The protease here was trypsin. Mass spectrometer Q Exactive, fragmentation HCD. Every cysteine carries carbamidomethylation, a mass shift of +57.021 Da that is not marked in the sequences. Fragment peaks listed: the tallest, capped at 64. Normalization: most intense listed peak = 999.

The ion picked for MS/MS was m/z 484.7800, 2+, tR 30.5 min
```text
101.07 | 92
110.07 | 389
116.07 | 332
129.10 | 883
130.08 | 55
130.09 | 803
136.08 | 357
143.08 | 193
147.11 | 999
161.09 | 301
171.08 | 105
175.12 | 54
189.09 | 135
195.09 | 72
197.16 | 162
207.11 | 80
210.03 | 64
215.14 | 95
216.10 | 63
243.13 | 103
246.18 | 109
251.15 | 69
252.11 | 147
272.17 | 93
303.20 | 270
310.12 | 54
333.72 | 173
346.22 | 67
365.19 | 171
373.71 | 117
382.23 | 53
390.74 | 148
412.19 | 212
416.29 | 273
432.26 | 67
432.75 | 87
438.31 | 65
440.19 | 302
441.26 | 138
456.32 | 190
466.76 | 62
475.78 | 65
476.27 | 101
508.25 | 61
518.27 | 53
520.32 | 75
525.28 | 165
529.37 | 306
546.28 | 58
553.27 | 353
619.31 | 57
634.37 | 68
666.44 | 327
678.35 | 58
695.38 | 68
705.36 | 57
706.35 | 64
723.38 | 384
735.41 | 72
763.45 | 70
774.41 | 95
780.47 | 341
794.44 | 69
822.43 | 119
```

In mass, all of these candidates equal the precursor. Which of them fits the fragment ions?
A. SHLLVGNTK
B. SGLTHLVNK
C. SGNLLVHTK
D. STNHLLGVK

Pick D, STNHLLGVK. Compare the matched b and y ions: 3 for A, 3 for B, 3 for C and 13 for D.

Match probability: 99%
Fragment annotation: y1 (147.11); y2 (246.18); y3 (303.20); y4 (416.29); y5 (529.37); y6^2 (333.72); y7 (780.47); y7^2 (390.74); y8^2 (441.26); b2 (189.09); b4 (440.19); b5 (553.27); b7 (723.38); y1-H2O (129.10); y1-NH3 (130.09); y7-NH3 (763.45); y7-NH3^2 (382.23); y8-H2O^2 (432.26); y8-NH3^2 (432.75); b2-H2O (171.08); b7-NH3 (706.35); a2 (161.09); a4 (412.19); a7 (695.38); precursor-H2O^2 (475.78); precursor-NH3^2 (476.27); int. TN (216.10); int. HL (251.15); int. NH (252.11); int. NHL (365.19); imm. H (110.07)